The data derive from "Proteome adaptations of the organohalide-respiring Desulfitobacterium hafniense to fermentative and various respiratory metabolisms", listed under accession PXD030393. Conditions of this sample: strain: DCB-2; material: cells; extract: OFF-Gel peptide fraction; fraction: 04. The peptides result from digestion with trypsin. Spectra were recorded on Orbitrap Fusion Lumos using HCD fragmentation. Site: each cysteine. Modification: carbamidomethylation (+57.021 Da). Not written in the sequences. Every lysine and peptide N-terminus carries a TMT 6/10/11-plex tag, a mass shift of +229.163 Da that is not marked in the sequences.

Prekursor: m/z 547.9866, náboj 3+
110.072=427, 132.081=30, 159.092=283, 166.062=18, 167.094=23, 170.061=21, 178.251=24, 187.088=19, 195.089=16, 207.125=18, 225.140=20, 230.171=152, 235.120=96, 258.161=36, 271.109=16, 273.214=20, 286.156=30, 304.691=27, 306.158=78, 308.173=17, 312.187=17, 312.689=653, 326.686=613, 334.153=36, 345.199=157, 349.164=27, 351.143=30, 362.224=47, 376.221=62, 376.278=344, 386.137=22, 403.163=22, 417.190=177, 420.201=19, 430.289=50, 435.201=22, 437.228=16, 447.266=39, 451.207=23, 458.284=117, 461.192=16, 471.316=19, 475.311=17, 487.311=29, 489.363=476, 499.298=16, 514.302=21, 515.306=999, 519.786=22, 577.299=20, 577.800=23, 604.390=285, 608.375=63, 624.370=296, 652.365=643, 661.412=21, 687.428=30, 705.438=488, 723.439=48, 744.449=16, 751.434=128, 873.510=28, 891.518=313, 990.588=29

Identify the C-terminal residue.
Lysine (K)

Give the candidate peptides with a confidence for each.
- DLGHVWTDIK | 99%

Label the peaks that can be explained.
y1	376.278
y2	489.363
y3	604.390
y4	705.438
y5	891.518
y6	990.588
b1	345.199
b2	458.284
b3	515.306
b4	652.365
b4^2	326.686
b5	751.434
b5^2	376.221
b7^2	519.786
b8^2	577.299
y4-H2O	687.428
y5-H2O	873.510
a2	430.289
a3	487.311
a4	624.370
a5	723.439
int. GH-CO	167.094
int. GH	195.089
int. VW-CO	258.161
int. VW	286.156
int. LGH	308.173
int. WTD	403.163
imm(H)	110.072
imm(W)	159.092
whole tag	230.171
b8^2 iso1	577.800

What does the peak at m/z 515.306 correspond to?
m/z 515.306, ion b3, the first 3 residues (DLG), charge 1+.